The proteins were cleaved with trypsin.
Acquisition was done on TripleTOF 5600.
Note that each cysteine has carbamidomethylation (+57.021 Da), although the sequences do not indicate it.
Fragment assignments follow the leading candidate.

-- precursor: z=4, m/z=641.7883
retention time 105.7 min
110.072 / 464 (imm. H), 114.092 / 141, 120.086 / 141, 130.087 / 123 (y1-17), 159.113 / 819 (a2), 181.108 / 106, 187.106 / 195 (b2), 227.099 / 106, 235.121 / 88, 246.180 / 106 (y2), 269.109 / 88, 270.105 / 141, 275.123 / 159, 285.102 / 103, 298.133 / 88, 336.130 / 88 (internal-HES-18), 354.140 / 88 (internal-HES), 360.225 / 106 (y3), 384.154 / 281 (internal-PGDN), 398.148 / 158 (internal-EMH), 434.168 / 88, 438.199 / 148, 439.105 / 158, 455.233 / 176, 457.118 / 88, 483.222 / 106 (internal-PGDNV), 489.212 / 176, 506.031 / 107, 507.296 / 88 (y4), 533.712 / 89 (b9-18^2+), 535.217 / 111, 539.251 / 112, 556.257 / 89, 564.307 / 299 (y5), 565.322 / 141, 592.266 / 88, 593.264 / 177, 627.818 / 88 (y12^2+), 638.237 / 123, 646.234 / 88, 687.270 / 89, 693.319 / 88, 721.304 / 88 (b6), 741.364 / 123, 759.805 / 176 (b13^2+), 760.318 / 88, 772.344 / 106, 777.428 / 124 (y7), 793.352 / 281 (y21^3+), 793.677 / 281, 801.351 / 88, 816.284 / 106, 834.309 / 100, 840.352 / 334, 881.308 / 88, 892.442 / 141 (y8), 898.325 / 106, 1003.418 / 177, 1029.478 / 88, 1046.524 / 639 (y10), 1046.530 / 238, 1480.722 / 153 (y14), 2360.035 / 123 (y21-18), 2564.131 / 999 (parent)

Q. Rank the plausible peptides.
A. SVEMHHESM(ox)PEAHPGDNVGFNVK (strong, 85%); alternatively SVEM(ox)HHESMPEAHPGDNVGFNVK (very weak, 15%)

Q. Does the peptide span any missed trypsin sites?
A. None were missed.

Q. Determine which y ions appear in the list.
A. y2, y3, y4, y5, y7, y8, y10, y12, y14 and y21.

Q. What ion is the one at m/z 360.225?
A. m/z 360.225 corresponds to y3, i.e. the last 3 residues (NVK), charge 1+.

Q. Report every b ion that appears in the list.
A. b2, b6 and b13.